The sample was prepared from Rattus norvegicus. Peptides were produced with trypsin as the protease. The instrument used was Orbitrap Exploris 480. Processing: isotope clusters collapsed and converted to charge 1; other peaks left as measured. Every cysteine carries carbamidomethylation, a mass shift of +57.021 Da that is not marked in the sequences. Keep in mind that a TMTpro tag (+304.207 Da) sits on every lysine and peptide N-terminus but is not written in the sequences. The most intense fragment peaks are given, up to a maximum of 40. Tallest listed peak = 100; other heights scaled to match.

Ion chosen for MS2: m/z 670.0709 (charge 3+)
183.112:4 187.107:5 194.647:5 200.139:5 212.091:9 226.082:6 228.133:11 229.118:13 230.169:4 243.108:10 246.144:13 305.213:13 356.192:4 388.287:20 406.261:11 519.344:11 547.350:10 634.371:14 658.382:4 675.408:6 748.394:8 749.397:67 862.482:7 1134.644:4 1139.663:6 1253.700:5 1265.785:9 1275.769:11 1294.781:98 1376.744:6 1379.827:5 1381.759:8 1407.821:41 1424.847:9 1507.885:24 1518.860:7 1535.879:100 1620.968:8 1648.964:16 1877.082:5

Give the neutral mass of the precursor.
Subtract 1.00728 from the m/z and multiply the result by 3: 2007.191 Da.

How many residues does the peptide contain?
Length: 12 residues.

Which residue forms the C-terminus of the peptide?
Leucine or isoleucine (L/I).

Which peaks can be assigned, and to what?
246.14: y2 +NL, 406.26: b1 +T, 519.34: b2 +I, 634.37: b3 +D, 749.40: b4 +D, 862.48: b5 +L, 1294.78: b6 +K, 1877.08: b11, 228.13: y2-H2O, 229.12: y2-NH3, 1518.86: b8-H2O, 356.19: int. NQI, 675.41: int. KNQ, 305.21: intact tag

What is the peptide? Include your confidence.
TIDDLKNQILNL 99%